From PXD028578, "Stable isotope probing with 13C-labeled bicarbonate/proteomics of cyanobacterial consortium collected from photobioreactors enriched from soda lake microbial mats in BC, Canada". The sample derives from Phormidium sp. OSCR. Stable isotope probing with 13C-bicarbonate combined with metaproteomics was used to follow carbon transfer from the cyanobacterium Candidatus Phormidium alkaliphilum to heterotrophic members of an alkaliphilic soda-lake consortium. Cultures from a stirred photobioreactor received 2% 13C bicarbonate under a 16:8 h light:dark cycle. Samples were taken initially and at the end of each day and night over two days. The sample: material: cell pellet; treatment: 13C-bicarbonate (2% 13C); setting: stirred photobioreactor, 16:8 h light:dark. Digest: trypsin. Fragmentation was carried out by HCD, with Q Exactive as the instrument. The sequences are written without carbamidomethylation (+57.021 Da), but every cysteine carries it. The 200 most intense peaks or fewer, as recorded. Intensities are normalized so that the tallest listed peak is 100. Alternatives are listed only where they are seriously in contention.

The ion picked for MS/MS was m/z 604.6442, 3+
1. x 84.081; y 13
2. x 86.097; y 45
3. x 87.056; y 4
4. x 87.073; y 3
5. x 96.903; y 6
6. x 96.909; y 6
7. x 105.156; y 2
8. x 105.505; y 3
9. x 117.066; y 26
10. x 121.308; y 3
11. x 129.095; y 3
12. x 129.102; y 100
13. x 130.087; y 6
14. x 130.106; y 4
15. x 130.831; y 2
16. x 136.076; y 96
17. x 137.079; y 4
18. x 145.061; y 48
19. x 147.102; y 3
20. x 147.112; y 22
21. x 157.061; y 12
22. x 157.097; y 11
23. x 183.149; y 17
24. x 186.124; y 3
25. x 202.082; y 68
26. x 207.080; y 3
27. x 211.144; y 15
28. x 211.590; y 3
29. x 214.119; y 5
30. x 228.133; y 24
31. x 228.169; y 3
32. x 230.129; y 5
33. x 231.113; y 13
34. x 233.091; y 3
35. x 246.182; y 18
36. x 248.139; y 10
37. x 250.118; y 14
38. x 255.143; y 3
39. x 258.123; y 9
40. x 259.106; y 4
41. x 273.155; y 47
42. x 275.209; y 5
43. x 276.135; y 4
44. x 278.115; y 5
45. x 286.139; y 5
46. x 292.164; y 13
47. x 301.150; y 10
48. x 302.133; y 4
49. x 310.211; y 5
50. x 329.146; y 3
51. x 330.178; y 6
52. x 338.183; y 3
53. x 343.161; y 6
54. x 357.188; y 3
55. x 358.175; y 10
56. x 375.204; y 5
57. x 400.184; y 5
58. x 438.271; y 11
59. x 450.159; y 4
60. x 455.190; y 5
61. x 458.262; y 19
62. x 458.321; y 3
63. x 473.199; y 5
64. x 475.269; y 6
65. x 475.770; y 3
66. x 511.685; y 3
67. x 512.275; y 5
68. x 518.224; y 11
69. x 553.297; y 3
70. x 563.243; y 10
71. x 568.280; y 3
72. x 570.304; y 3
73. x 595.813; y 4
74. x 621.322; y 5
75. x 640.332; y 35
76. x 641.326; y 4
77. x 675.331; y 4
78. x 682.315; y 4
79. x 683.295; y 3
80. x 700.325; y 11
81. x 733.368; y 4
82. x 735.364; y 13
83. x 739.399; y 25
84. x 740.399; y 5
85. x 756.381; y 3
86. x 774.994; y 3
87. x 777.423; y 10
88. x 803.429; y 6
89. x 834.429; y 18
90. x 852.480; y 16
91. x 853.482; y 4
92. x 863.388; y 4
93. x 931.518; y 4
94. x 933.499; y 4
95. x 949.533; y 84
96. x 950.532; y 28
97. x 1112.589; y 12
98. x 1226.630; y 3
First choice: SGGVGDLNYPLVSDYKK
Certainty: confident
Mods: none; Chemical formula: C81H126N20O27; Matched intensity: 79%; Observed mass: 1810.911 Da
Identified fragments:
129.10 → y1-H2O
136.08 → immonium Y
949.53 → y8
202.08 → b3
145.06 → b2
273.16 → a4
86.10 → immonium L/I
640.33 → y5
950.53 → y8 13C
117.07 → a2
739.40 → y6
228.13 → int(LN)
147.11 → y1
834.43 → y15++
183.15 → int(PL-CO)
852.48 → y7
211.14 → int(PL)
250.12 → int(NY-CO)
84.08 → immonium K-NH3
292.16 → int(YK)
1112.59 → y9
438.27 → y3
700.33 → b8
157.10 → int(GV)
358.18 → b5
301.15 → b4
475.27 → y8++
330.18 → a5
343.16 → int(DLN)
130.09 → y1-NH3
278.12 → int(NY)
740.40 → y6 13C
473.20 → b6
400.18 → int(GDLN)
214.12 → int(GGV)
455.19 → b6-H2O
310.21 → int(PLV)
275.21 → y2
286.14 → int(GDL)
302.13 → int(VSD)
675.33 → int(PLVSDY)
682.32 → b8-H2O
931.52 → y8-H2O
863.39 → b9
87.06 → immonium N
853.48 → y7 13C
137.08 → immonium Y 13C
130.11 → y1-H2O 13C
475.77 → y8++ 13C
1226.63 → y10
756.38 → y13++
553.30 → y4
683.30 → b8-NH3
329.15 → int(GVGD)